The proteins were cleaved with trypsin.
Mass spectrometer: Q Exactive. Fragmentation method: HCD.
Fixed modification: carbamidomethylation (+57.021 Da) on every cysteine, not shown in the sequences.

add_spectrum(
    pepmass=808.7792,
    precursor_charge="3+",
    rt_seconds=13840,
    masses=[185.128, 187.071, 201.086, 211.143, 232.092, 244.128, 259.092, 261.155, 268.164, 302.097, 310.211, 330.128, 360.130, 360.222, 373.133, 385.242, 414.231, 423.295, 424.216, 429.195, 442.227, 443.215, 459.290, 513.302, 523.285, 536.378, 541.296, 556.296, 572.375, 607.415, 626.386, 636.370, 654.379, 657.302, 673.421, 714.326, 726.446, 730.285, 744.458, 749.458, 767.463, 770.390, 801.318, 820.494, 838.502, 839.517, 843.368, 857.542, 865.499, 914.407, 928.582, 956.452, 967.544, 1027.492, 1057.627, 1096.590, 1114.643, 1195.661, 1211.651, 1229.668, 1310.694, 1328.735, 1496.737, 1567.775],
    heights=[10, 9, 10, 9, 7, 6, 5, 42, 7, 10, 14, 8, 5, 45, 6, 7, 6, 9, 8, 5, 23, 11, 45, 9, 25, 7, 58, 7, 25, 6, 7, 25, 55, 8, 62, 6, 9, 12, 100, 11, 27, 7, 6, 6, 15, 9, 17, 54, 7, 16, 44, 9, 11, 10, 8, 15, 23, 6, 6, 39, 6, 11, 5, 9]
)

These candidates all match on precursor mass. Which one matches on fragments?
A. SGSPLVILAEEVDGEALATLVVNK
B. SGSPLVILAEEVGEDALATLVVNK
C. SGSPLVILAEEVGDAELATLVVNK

A fits best.

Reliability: 99%
Assigned peaks: 744.46 y7, 673.42 y6, 541.30 b6, 654.38 b7, 857.54 y8, 459.29 y4, 360.22 y3, 928.58 y9, 261.16 y2, 1229.67 y12, 767.46 b8, 523.29 b6-H2O, 636.37 b7-H2O, 572.38 y5, 1114.64 y11, 442.23 b5, 838.50 b9, 1096.59 b11, 310.21 int(PLV), 967.54 b10, 443.22 int(LAEE), 1328.74 y13, 749.46 b8-H2O, 185.13 int(LA), 302.10 int(DGE), 201.09 int(AE), 211.14 int(PL), 513.30 a6, 1567.78 b16, 423.30 int(PLVI), 726.45 y7-H2O, 187.07 int(GE), 424.22 b5-H2O, 1057.63 y10, 330.13 int(AEE), 626.39 a7, 536.38 int(PLVIL), 232.09 b3, 385.24 int(ATLV), 820.49 b9-H2O, 414.23 a5, 1195.66 b12, 607.42 int(PLVILA), 1211.65 y12-H2O, 373.13 int(DGEA), 244.13 y2-NH3, 259.09 int(EE), 429.20 int(AEEV), 1496.74 b15